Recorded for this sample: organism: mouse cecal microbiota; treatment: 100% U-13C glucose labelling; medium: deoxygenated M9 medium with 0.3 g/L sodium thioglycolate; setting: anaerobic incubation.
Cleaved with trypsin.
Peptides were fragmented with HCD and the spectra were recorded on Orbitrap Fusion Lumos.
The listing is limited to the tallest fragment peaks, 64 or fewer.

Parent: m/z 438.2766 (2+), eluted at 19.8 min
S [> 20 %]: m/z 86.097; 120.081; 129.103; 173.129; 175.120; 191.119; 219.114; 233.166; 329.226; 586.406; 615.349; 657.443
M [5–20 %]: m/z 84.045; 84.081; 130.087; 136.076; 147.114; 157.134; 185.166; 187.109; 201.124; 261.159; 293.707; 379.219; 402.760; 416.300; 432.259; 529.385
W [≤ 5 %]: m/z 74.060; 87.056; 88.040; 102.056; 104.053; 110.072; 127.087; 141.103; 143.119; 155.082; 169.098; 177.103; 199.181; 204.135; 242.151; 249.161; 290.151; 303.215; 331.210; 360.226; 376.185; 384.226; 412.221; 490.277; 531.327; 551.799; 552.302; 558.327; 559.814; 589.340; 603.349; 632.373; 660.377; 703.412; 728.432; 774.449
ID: AFAGLLKR, 99%
PTMs: none
Calculated monoisotopic mass: 874.5389 Da
Precursor error: -0.3 ppm
Matched intensity: 61%
Bonds covered: 7 of 7
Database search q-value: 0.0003
Measured neutral mass: 874.539 Da
Order not shown by the fragments: none
Fragment annotation: 120.081 [immonium F]; 191.119 [a2]; 86.097 [immonium L/I]; 657.443 [y6]; 586.406 [y5]; 219.114 [b2]; 329.226 [y6^2+]; 175.120 [y1]; 84.081 [immonium K-17]; 402.760 [y7^2+]; 416.300 [y3]; 293.707 [y5^2+]; 529.385 [y4]; 303.215 [y2]; 290.151 [b3]; 242.151 [internal AGL]